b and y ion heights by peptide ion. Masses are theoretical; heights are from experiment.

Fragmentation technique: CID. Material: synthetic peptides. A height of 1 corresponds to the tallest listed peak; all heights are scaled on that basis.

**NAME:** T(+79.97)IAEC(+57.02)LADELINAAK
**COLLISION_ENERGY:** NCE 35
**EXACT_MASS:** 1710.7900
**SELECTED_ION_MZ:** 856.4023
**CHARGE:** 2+
'839.337','1.00' "b7+"
'403.230','0.83' "y4+"
'944.505','0.57' "y9+"
'873.468','0.56' "y8+"
'516.314','0.46' "y5+"
'709.353','0.37' "y13++"
'1217.620','0.33' "y11+"
'1057.589','0.31' "y10+"
'629.398','0.30' "y6+"
'758.441','0.29' "y7+"
'1417.699','0.27' "y13+"
'673.835','0.19' "y12++"
'768.300','0.19' "b6+"
'1346.662','0.19' "y12+"
'954.364','0.12' "b8+"
'655.216','0.11' "b5+"
'765.895','0.10' "y14++"
'609.313','0.09' "y11++"
'1309.575','0.09' "b11+"
'289.187','0.08' "y3+"
'366.142','0.08' "b3+"
'1196.490','0.08' "b10+"
'295.105','0.05' "b2+"
'1083.406','0.05' "b9+"
'1565.692','0.05' "b14+"
'495.185','0.04' "b4+"
'437.237','0.03' "y8++"
'1423.617','0.03' "b12+"
'379.724','0.02' "y7++"
'529.298','0.02' "y10++"

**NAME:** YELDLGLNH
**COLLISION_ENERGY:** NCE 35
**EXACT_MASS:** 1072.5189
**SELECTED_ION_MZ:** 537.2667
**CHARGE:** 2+
'781.420','1.00' "y7+"
'293.113','0.60' "b2+"
'440.225','0.36' "y4+"
'668.336','0.31' "y6+"
'553.309','0.20' "y5+"
'521.224','0.16' "b4+"
'634.308','0.13' "b5+"
'406.197','0.10' "b3+"
'383.204','0.04' "y3+"
'270.120','0.03' "y2+"
'691.330','0.03' "b6+"
'910.463','0.03' "y8+"
'391.214','0.02' "y7++"
'455.735','0.02' "y8++"
'804.414','0.02' "b7+"
'220.616','0.01' "y4++"

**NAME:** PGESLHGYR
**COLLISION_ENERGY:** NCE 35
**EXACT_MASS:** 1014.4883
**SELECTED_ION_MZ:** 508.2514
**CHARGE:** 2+
'532.263','1.00' "y4+"
'395.204','0.78' "y3+"
'459.725','0.62' "y8++"
'732.379','0.57' "y6+"
'621.299','0.45' "b6+"
'918.443','0.33' "y8+"
'645.347','0.31' "y5+"
'284.124','0.29' "b3+"
'861.421','0.21' "y7+"
'431.214','0.17' "y7++"
'484.240','0.16' "b5+"
'338.182','0.12' "y2+"
'371.156','0.11' "b4+"
'841.384','0.11' "b8+"
'175.119','0.08' "y1+"
'155.081','0.07' "b2+"
'366.693','0.07' "y6++"
'266.635','0.05' "y4++"
'678.321','0.05' "b7+"
'421.196','0.04' "b8++"
'323.177','0.02' "y5++"
'339.664','0.02' "b7++"

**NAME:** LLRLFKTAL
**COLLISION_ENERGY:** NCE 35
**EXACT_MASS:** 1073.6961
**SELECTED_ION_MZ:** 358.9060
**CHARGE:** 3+
'481.313','1.00' "y8++"
'424.771','0.48' "y7++"
'472.308','0.36' "b8++"
'227.175','0.07' "b2+"
'432.282','0.07' "y4+"
'132.102','0.05' "y1+"
'322.218','0.03' "b5++"
'386.266','0.03' "b6++"
'579.350','0.03' "y5+"
'643.429','0.03' "b5+"
'383.277','0.02' "b3+"
'436.789','0.02' "b7++"
'192.142','0.01' "b3++"

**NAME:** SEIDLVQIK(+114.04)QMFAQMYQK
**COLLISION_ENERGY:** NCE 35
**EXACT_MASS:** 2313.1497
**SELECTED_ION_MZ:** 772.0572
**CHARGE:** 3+
'1049.545','1.00' "y16++"
'708.842','0.28' "y10++"
'878.947','0.21' "y13++"
'915.439','0.21' "y7+"
'993.003','0.17' "y15++"
'935.489','0.15' "y14++"
'700.366','0.13' "b11++"
'898.488','0.13' "b8+"
'657.345','0.12' "b6+"
'569.275','0.11' "y4+"
'1084.529','0.11' "b17++"
'697.334','0.10' "y5+"
'829.413','0.10' "y12++"
'558.277','0.08' "b5+"
'587.773','0.08' "y9++"
'1046.480','0.08' "y8+"
'438.235','0.07' "y3+"
'634.846','0.06' "b10++"
'1174.538','0.06' "y9+"
'570.817','0.05' "b9++"
'1140.626','0.05' "b9+"
'445.193','0.04' "b4+"
'873.448','0.04' "b14++"
'938.968','0.04' "b15++"
'1020.500','0.04' "b16++"
'330.166','0.03' "b3+"
'523.744','0.03' "y8++"
'785.404','0.03' "b7+"
'275.171','0.02' "y2+"
'458.223','0.02' "y7++"
'809.419','0.02' "b13++"
'1268.684','0.01' "b10+"

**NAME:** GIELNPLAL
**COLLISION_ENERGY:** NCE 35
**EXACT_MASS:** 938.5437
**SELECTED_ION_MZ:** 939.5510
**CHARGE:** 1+
'808.456','1.00' "b8+"
'413.239','0.25' "b4+"
'737.419','0.19' "b7+"
'527.319','0.12' "y5+"
'624.335','0.03' "b6+"
'640.403','0.03' "y6+"
'769.445','0.03' "y7+"

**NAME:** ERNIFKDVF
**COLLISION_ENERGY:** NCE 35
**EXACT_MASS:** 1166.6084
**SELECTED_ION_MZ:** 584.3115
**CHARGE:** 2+
'501.772','1.00' "b8++"
'452.238','0.53' "b7++"
'660.346','0.37' "b5+"
'788.441','0.30' "b6+"
'519.790','0.21' "y8++"
'513.278','0.16' "b4+"
'903.468','0.15' "b7+"
'508.277','0.08' "y4+"
'394.724','0.07' "b6++"
'265.155','0.06' "y2+"
'655.345','0.04' "y5+"
'286.151','0.02' "b2+"
'400.194','0.02' "b3+"
'882.472','0.01' "y7+"
'1002.537','0.01' "b8+"

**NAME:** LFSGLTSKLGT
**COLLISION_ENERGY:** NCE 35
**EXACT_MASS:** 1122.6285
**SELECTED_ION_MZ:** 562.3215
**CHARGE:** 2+
'863.483','1.00' "y9+"
'606.346','0.87' "y6+"
'518.297','0.65' "b5+"
'505.298','0.53' "y5+"
'947.556','0.47' "b9+"
'261.160','0.40' "b2+"
'834.472','0.30' "b8+"
'776.451','0.29' "y8+"
'502.792','0.25' "b10++"
'1004.578','0.24' "b10+"
'418.266','0.22' "y4+"
'719.430','0.20' "y7+"
'619.345','0.18' "b6+"
'348.192','0.13' "b3+"
'432.245','0.13' "y9++"
'706.377','0.11' "b7+"
'405.213','0.07' "b4+"
'177.087','0.06' "y2+"
'290.171','0.06' "y3+"
'388.729','0.05' "y8++"
'474.282','0.05' "b9++"
'1010.552','0.04' "y10+"
'303.676','0.02' "y6++"
'360.219','0.02' "y7++"
'253.153','0.01' "y5++"

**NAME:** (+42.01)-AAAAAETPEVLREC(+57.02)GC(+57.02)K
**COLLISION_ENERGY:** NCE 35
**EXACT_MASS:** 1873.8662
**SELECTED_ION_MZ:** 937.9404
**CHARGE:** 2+
'1247.587','1.00' "y10+"
'1348.635','0.30' "y11+"
'674.821','0.28' "y11++"
'327.166','0.26' "b4+"
'810.379','0.21' "y14++"
'774.861','0.20' "y13++"
'809.339','0.17' "y6+"
'1477.677','0.17' "y12+"
'398.203','0.15' "b5+"
'624.297','0.15' "y10++"
'881.417','0.14' "y16++"
'922.423','0.12' "y7+"
'1021.492','0.12' "y8+"
'527.246','0.10' "b6+"
'628.294','0.10' "b7+"
'739.342','0.10' "y12++"
'845.898','0.10' "y15++"
'1548.714','0.10' "y13+"
'524.196','0.09' "y4+"
'653.238','0.09' "y5+"
'1222.643','0.07' "b12+"
'1351.685','0.07' "b13+"
'864.888','0.04' "b16++"
'1511.716','0.04' "b14+"
'1568.737','0.04' "b15+"
'1619.752','0.04' "y14+"
'364.165','0.03' "y3+"
'1150.534','0.03' "y9+"
'1728.768','0.03' "b16+"
'676.346','0.02' "b13++"
'307.143','0.01' "y2+"
'575.771','0.01' "y9++"
'756.362','0.01' "b14++"

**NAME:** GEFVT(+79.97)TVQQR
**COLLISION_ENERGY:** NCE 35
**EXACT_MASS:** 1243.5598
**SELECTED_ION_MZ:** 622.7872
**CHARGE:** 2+
'530.305','1.00' "y4+"
'431.236','0.64' "y3+"
'812.366','0.52' "y6+"
'303.178','0.27' "y2+"
'334.140','0.25' "b3+"
'614.222','0.25' "b5+"
'433.208','0.20' "b4+"
'631.352','0.15' "y5+"
'911.435','0.15' "y7+"
'814.338','0.13' "b7+"
'942.397','0.09' "b8+"
'715.270','0.06' "b6+"
'1070.455','0.06' "b9+"
'594.276','0.05' "y9++"
'1058.503','0.05' "y8+"
'406.687','0.04' "y6++"
'187.071','0.03' "b2+"
'456.221','0.03' "y7++"
'316.180','0.02' "y5++"